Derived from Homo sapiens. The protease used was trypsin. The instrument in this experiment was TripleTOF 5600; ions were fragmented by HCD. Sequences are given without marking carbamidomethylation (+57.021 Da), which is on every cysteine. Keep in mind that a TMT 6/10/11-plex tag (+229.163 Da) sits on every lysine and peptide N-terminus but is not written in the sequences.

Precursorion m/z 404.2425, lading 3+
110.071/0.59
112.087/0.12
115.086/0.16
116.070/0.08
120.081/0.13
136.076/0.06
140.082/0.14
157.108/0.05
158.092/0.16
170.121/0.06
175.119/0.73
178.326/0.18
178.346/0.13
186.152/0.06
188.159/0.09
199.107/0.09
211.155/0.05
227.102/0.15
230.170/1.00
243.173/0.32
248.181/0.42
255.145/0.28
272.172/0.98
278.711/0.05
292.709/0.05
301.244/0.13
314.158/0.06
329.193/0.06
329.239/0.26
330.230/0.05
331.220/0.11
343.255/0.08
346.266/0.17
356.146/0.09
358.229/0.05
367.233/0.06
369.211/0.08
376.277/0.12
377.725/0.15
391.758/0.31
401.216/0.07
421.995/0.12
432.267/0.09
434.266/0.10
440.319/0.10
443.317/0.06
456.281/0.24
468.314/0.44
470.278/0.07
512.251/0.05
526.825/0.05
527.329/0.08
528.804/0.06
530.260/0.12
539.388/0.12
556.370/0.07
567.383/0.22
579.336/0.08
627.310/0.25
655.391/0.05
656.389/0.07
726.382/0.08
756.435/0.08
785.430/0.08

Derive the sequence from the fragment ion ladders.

The 3+ precursor at m/z 404.2425 corresponds to a neutral mass of 1209.706 Da.

Reading from the C-terminal end, the y series starts at water plus a proton (19.018):
y1 175.119: +156.101 = R
y2 272.172: +97.053 = P
y3 401.216: +129.044 = E
y4 530.260: +129.044 = E
y5 627.310: +97.050 = P
y6 726.382: +99.072 = V
Gap from the last y ion to MH+: 484.33 = maybe R + V, after taking off the terminal +229.16; order not shown

These steps get as far as (484.33 Da)VPEEPR, leaving the gaps open.

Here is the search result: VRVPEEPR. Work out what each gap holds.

484.33 Da is [TMT6plex]-VR, whose residues add up to 484.332.
The peptide's calculated mass is 1209.703 Da.

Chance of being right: 0.99
What each peak is:
175.119  y1
272.172  y2
401.216  y3
530.260  y4
627.310  y5
314.158  y5^2
726.382  y6
329.239  b1
243.173  b2^2
292.709  b3^2
470.278  b6^2
157.108  y1-18
158.092  y1-17
255.145  y2-17
512.251  y4-18
468.314  b2-17
567.383  b3-17
301.244  a1
199.107  int. PE-28
227.102  int. PE
356.146  int. PEE
112.087  imm R-17
230.170  cleaved tag